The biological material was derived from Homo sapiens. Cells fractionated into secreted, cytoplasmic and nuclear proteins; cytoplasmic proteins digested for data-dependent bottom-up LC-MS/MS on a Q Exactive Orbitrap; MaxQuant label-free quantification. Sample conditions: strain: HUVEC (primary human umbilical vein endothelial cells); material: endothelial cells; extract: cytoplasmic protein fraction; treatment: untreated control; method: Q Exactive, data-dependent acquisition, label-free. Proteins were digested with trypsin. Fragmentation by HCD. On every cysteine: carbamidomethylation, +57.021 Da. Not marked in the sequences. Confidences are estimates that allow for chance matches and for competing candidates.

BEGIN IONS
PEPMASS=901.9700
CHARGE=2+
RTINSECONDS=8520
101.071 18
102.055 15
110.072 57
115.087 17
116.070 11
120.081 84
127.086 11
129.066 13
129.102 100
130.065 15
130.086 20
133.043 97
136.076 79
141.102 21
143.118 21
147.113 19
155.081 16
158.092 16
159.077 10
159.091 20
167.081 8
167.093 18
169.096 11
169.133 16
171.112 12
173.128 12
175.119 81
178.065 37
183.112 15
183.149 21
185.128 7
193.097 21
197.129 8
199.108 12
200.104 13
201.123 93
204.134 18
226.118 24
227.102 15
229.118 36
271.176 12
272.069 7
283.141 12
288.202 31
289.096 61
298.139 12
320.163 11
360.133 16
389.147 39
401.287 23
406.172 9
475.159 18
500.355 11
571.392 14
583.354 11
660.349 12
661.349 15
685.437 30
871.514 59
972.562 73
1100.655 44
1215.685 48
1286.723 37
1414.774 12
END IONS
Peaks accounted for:
  101.071 imm(Q)
  133.043 imm(C(cam))
  158.092 y1-NH3
  159.091 imm(W)
  175.119 y1
  201.123 a2
  229.118 b2
  271.176 y2-NH3
  288.202 y2
  360.133 int(CQA)
  389.147 b3
  401.287 y3
  475.159 int(CQAD)
  500.355 y4
  571.392 y5
  685.437 y6
  871.514 y7
  972.562 y8
  1100.655 y9
  1215.685 y10
  1286.723 y11
  1414.774 y12
Proposed peptide: DLCQADKTWNAVLLR 90%
Modified residues: only the fixed ones
Monoisotopic mass: 1801.9145 Da
Precursor mass error: +6.1 ppm
Cleavages seen: 13 of 14
Protein: UDP-glucose 4-epimerase (GALE, Q14376)
Position in protein: 170-184
Organism: Homo sapiens
Precursor neutral mass: 1801.925 Da
Stretches of unproven order: D1-L2